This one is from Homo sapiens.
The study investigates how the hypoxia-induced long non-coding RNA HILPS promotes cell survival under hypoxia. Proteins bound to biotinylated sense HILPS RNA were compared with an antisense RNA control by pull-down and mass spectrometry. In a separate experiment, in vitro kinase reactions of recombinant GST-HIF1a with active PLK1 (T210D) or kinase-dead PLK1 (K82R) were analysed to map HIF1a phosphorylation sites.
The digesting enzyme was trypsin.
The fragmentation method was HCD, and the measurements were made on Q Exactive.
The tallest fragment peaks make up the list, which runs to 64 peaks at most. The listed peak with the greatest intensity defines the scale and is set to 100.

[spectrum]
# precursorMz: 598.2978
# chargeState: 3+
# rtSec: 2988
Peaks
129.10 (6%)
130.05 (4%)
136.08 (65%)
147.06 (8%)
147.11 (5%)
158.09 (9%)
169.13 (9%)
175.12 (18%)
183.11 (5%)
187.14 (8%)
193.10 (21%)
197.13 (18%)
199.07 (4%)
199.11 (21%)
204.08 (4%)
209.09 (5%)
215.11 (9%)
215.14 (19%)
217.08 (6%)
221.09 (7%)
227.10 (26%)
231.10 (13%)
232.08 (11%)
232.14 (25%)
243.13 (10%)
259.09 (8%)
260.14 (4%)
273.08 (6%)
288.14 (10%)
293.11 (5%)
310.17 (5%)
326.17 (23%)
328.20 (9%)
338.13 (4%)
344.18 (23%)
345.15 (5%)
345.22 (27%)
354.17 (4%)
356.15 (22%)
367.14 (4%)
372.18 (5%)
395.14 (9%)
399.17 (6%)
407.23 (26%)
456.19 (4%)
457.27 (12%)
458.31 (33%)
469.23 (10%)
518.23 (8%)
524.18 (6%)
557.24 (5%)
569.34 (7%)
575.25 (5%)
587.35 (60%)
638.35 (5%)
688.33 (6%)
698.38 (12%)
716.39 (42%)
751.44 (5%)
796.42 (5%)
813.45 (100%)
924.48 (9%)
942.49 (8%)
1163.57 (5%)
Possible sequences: not identified